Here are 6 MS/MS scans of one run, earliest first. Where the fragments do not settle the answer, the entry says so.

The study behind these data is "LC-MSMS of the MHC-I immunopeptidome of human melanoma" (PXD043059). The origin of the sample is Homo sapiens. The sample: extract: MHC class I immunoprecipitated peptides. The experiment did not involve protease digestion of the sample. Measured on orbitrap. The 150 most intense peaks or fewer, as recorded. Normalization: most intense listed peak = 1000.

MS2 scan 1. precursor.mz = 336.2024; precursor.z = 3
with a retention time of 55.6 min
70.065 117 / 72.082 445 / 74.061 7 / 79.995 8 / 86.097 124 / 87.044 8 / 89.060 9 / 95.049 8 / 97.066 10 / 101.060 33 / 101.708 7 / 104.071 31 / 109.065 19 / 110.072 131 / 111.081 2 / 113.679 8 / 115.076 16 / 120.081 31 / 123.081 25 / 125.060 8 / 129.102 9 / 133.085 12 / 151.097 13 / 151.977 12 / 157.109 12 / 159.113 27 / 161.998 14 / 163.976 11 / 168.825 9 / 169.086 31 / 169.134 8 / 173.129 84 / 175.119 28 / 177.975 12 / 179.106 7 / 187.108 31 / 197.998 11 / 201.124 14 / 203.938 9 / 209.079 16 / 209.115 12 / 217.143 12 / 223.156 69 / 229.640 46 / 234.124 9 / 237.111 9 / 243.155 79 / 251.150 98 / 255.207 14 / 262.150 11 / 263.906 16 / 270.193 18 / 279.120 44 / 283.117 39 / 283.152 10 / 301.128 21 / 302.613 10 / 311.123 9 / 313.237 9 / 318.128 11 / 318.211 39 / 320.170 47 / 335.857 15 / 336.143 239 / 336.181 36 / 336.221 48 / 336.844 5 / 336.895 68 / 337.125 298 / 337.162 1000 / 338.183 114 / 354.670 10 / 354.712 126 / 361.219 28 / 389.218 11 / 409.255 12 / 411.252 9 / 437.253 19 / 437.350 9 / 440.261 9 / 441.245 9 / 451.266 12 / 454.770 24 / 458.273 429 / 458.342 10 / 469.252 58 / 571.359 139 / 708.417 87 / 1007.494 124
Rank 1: no reliable match
Seems to contain ions of: VSIHLPVSR, charge 3, m/z 336.54; its peaks: y1 175.119, b2 187.108, y2 262.150, y3 361.219, b4 437.253, y4 458.273, y5 571.359, y6 708.417

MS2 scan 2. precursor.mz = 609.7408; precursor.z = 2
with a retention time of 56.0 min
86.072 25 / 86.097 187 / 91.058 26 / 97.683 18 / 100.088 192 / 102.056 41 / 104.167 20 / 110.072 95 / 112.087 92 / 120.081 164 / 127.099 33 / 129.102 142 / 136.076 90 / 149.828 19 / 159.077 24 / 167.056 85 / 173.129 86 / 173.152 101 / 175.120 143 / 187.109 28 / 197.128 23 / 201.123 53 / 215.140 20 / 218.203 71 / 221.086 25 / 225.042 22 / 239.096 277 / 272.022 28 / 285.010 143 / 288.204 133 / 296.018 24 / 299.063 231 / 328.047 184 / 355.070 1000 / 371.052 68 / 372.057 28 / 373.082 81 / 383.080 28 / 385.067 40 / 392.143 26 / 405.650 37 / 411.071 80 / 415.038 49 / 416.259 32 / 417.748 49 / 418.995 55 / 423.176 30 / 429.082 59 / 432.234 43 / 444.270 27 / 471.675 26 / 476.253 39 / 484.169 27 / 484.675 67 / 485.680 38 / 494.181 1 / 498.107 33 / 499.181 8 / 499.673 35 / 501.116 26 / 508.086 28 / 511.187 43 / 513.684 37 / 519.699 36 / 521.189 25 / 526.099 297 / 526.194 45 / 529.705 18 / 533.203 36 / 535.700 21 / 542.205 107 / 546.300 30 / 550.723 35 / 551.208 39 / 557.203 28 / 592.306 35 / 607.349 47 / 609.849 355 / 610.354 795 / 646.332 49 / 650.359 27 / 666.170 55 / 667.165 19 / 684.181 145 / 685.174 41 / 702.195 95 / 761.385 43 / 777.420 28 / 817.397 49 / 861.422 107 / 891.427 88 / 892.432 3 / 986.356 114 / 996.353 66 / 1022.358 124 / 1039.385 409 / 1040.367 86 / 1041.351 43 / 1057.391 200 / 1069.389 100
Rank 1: no reliable match

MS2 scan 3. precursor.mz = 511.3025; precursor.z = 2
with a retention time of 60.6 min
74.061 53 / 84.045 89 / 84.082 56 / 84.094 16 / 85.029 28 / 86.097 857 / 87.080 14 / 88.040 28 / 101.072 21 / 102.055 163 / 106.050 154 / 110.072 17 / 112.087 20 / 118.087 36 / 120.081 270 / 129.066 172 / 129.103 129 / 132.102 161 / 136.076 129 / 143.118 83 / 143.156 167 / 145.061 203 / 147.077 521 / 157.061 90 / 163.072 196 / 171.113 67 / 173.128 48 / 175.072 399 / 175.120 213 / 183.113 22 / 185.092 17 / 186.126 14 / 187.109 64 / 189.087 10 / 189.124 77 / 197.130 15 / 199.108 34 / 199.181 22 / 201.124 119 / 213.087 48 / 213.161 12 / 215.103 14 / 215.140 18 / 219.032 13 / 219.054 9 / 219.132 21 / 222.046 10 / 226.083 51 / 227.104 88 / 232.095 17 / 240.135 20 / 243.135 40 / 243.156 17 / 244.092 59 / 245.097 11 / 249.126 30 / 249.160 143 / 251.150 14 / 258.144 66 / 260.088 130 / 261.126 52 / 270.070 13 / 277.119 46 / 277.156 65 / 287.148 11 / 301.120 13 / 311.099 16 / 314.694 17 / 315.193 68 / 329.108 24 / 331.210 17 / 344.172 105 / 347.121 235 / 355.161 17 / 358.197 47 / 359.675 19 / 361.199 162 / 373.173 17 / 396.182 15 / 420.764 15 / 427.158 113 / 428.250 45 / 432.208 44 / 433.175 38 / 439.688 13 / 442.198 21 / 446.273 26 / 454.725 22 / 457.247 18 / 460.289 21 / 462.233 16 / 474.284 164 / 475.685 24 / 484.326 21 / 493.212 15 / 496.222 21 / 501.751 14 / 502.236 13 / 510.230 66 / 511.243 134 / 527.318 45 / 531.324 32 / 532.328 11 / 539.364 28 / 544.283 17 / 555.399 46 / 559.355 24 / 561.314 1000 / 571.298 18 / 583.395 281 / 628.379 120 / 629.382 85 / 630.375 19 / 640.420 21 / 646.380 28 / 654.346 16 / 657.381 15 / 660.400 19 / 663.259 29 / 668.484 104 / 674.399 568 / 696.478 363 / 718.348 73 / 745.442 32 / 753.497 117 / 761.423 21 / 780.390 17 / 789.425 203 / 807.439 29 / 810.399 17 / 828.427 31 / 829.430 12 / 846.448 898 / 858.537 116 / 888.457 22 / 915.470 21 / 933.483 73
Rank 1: no confident match

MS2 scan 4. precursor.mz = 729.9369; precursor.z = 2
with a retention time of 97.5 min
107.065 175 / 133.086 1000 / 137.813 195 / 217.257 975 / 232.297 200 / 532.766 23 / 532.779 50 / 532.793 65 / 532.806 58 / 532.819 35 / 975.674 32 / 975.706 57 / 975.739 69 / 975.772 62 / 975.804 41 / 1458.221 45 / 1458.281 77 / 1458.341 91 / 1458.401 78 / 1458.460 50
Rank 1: no confident match

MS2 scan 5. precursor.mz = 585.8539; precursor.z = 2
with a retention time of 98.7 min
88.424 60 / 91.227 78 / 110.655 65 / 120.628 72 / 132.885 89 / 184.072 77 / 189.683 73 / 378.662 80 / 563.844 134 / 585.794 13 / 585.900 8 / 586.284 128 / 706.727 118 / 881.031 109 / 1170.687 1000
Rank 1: unassigned

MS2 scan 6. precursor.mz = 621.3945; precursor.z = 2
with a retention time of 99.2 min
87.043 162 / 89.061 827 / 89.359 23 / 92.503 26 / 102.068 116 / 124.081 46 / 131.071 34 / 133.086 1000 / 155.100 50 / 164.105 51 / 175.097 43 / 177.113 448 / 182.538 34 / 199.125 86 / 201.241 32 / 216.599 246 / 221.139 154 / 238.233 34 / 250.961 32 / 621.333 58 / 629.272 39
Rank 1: not identified